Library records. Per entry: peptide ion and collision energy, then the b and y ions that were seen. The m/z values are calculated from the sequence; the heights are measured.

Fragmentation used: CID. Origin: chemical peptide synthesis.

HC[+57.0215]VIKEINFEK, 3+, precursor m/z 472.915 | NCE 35
```
[640.3394,100%] y10^2
[510.2493,98%] b4
[779.3934,62%] y6
[650.3508,50%] y5
[537.2667,38%] y4
[298.0968,30%] b2
[454.2478,29%] y7^2
[397.1653,29%] b3
[384.1971,29%] b6^2
[635.8161,25%] b10^2
[560.3240,24%] y9^2
[638.3443,21%] b5
[440.7391,16%] b7^2
[423.2238,14%] y3
[571.2948,11%] b9^2
[907.4883,9%] y7
[147.1128,9%] y1
[276.1554,8%] y2
[497.7606,5%] b8^2
[767.3868,4%] b6
[880.4709,3%] b7
[1020.5724,2%] y8
[390.2003,2%] y6^2
[212.1155,2%] y3^2
[325.6790,1%] y5^2
[994.5139,1%] b8
[269.1370,1%] y4^2
[199.0863,1%] b3^2
[255.6283,1%] b4^2
[1141.5823,1%] b9
[1119.6409,1%] y9
```

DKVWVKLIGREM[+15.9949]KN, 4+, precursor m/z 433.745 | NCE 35
```
[491.8078,100%] b8^2
[442.2627,50%] b11^3
[628.3453,49%] b5
[602.3475,47%] y10^2
[529.2769,42%] b4
[552.8134,41%] y9^2
[463.9272,34%] y11^3
[408.1911,24%] y3
[537.2337,22%] y4
[244.1292,20%] b2
[756.4403,13%] b6
[133.0608,12%] y1
[695.3872,12%] y11^2
[750.3563,10%] y6
[399.2485,8%] b10^3
[252.8183,7%] b6^3
[598.3691,7%] b10^2
[662.8904,7%] b11^2
[736.4081,7%] b12^2
[432.2238,6%] y7^2
[261.1557,5%] y2
[744.9214,4%] y12^2
[435.2658,4%] b7^2
[863.4404,3%] y7
[328.2076,2%] b8^3
[290.5130,2%] b7^3
[265.1421,2%] b4^2
[976.5244,1%] y8
[288.4850,1%] y7^3
[869.5244,1%] b7
[172.1024,1%] b3^2
[693.3348,1%] y5
[204.5992,1%] y3^2
[982.6084,1%] b8
[131.0815,1%] y2^2
[800.4556,1%] b13^2
[808.9689,1%] y13^2
[1039.6299,1%] b9
[1104.6194,1%] y9
```

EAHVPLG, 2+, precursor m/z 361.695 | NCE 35
```
[324.1792,100%] b6^2
[647.3511,14%] b6
[534.2671,10%] b5
[286.1761,8%] y3
[437.2143,7%] b4
[267.6372,6%] b5^2
[189.1234,3%] y2
[338.1459,3%] b3
[385.2445,1%] y4
[522.3035,1%] y5
[201.0870,1%] b2
[297.1739,1%] y6^2
[219.1108,1%] b4^2
[593.3406,1%] y6
```

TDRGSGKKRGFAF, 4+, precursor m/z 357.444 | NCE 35
```
[421.2302,100%] b12^3
[442.5739,47%] y12^3
[415.7276,37%] b8^2
[427.2558,16%] y7^2
[404.2316,15%] y11^3
[348.5284,15%] b10^3
[166.0863,12%] y1
[455.7665,3%] y8^2
[397.5511,2%] b11^3
[217.0819,1%] b2
[499.2825,1%] y9^2
[333.1908,1%] y9^3
[527.7933,1%] y10^2
[373.1830,1%] b3
[430.2045,1%] b4
[237.1234,1%] y2
[329.5212,1%] b9^3
[299.1608,1%] y5^2
[574.2579,1%] b6
[259.1219,1%] b5^2
[363.2083,1%] y6^2
[287.6326,1%] b6^2
[493.7781,1%] b9^2
[187.0951,1%] b3^2
[517.2365,1%] b5
[702.3529,1%] b7
[441.2133,1%] y4
[384.1918,1%] y3
[595.8231,1%] b11^2
[242.4746,1%] y6^3
[277.4875,1%] b8^3
[215.6059,1%] b4^2
[663.3573,1%] y12^2
[597.3143,1%] y5
[351.6801,1%] b7^2
[285.1729,1%] y7^3
[725.4093,1%] y6
[605.8438,1%] y11^2
[631.3416,1%] b12^2
[1043.5704,1%] b10
```

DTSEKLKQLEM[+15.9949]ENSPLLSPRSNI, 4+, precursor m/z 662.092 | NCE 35
```
[930.4564,100%] b16^2
[930.4891,100%] b8
[586.3307,46%] y5
[673.3628,45%] y6
[825.3880,39%] b14^2
[838.7550,24%] b22^3
[786.4468,21%] y7
[986.9984,19%] b17^2
[687.3454,19%] b18^3
[674.3356,17%] b6
[498.7955,12%] y9^2
[922.4645,8%] y16^2
[337.1850,6%] y6^2
[337.6714,6%] b6^2
[393.7271,5%] y7^2
[1030.5144,5%] b18^2
[293.6690,4%] y5^2
[781.4177,4%] y20^3
[781.8719,4%] b13^2
[542.3115,3%] y10^2
[899.5309,2%] y8
[802.4305,2%] b7
[873.9144,2%] b15^2
[522.2902,1%] b9^2
[724.8505,1%] b12^2
[771.7300,1%] b20^3
[844.1109,1%] y22^3
[599.3329,1%] y11^2
[489.2780,1%] y4
[433.1565,1%] b4
[810.4283,1%] y21^3
[996.5837,1%] y9
[738.4034,1%] y19^3
[695.7051,1%] y18^3
[719.6963,1%] b19^3
[483.5694,1%] b12^3
[217.0819,1%] b2
[737.3719,1%] y13^2
[521.5837,1%] b13^3
[858.4352,1%] y15^2
[465.7482,1%] b8^2
[1043.5731,1%] b9
[440.5552,1%] b11^3
[391.5434,1%] b10^3
[401.7189,1%] b7^2
[450.2691,1%] y8^2
[245.1426,1%] y4^2
[1172.6157,1%] b10
[246.1448,1%] y2
[268.1483,1%] b7^3
[304.1139,1%] b3
[663.8542,1%] y12^2
[333.1768,1%] y3
[1083.6157,1%] y10
[281.1294,1%] b5^2
[1200.6074,1%] b21^2
[1649.7687,1%] b14
[1319.6511,1%] b11
[1197.6586,1%] y11
[1715.8633,1%] y15
[1562.7367,1%] b13
[1326.7012,1%] y12
[1448.6937,1%] b12
[1171.6228,1%] y20^2
[1473.7366,1%] y13
```

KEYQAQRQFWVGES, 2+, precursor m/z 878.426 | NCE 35
```
[732.8727,100%] b11^2
[825.9048,80%] b13^2
[683.3386,33%] b10^2
[1179.5906,24%] b9
[761.3835,20%] b12^2
[724.3301,16%] y6
[1207.5854,12%] y10
[1365.6698,10%] b10
[1032.5221,9%] b8
[1008.4897,9%] y8
[904.4636,7%] b7
[1498.7074,7%] y12
[1136.5483,6%] y9
[577.2617,6%] y5
[590.2989,5%] b9^2
[1335.6440,4%] y11
[668.3256,4%] y11^2
[748.3624,4%] b6
[1627.7500,4%] y13
[814.3786,3%] y13^2
[620.3038,3%] b5
[391.1823,3%] y4
[852.3887,2%] y7
[421.2082,2%] b3
[1464.7383,2%] b11
[604.2964,2%] y10^2
[258.1448,2%] b2
[549.2667,2%] b4
[292.1139,1%] y3
[516.7647,1%] b8^2
[568.7778,1%] y9^2
[1521.7598,1%] b12
```

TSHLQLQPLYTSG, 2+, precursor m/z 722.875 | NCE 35
```
[808.4312,100%] b7
[637.3192,90%] y6
[641.8431,64%] b11^2
[1181.6313,45%] b10
[591.3193,27%] b10^2
[1018.5680,27%] b9
[685.3591,22%] b12^2
[680.3726,17%] b6
[765.3777,9%] y7
[264.1190,8%] y3
[427.1823,8%] y4
[567.2885,5%] b5
[1006.5204,5%] y9
[878.4618,4%] y8
[1119.6045,3%] y10
[1282.6790,3%] b11
[905.4839,2%] b8
[628.8353,2%] y11^2
[509.7876,2%] b9^2
[439.2299,2%] b4
[326.1459,1%] b3
[453.2456,1%] b8^2
[540.2664,1%] y5
[1256.6633,1%] y11
```

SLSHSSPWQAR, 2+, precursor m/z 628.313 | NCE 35
```
[831.4108,100%] y7
[484.7385,72%] y8^2
[744.3787,69%] y6
[528.2545,68%] y9^2
[657.3467,57%] y5
[599.2784,27%] b6
[512.2463,25%] b5
[425.2143,16%] b4
[584.7965,15%] y10^2
[1055.5017,13%] y9
[968.4697,13%] y8
[1010.4690,10%] b9
[1081.5061,9%] b10
[246.1561,7%] y2
[374.2146,4%] y3
[288.1554,4%] b3
[882.4105,4%] b8
[560.2939,4%] y4
[201.1234,4%] b2
[505.7382,3%] b9^2
[329.1770,3%] y5^2
[416.2090,1%] y7^2
[300.1428,1%] b6^2
[1168.5858,1%] y10
[175.1190,1%] y1
```

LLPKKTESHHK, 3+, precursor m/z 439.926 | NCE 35
```
[546.3015,100%] y9^2
[433.7276,99%] y7^2
[586.3328,14%] b10^2
[517.8033,11%] b9^2
[227.1754,10%] b2
[421.2306,8%] y3
[405.7578,8%] b7^2
[508.2627,5%] y4
[602.8435,4%] y10^2
[497.7751,4%] y8^2
[147.1128,3%] y1
[637.3052,3%] y5
[449.2738,2%] b8^2
[284.1717,2%] y2
[738.3529,1%] y6
[319.1562,1%] y5^2
[254.6350,1%] y4^2
[866.4479,1%] y7
[324.2282,1%] b3
[211.1190,1%] y3^2
[681.4658,1%] b6
[290.7127,1%] b5^2
[810.5084,1%] b7
```

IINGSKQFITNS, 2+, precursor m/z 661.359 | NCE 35
```
[321.1405,100%] y3
[981.5000,56%] y9
[227.1754,44%] b2
[434.2245,44%] y4
[581.2930,41%] y5
[837.4465,35%] y7
[709.3515,30%] y6
[220.0928,26%] y2
[924.4785,23%] y8
[604.8171,19%] y11^2
[485.2718,15%] b5
[741.4254,14%] b7
[888.4938,9%] b8
[613.3668,8%] b6
[551.8164,6%] b10^2
[1102.6255,5%] b10
[398.2398,5%] b4
[491.2536,4%] y9^2
[1001.5778,4%] b9
[371.2163,3%] b7^2
[341.2183,2%] b3
[419.2269,2%] y7^2
[1095.5430,2%] y10
[1216.6685,1%] b11
[1208.6270,1%] y11
```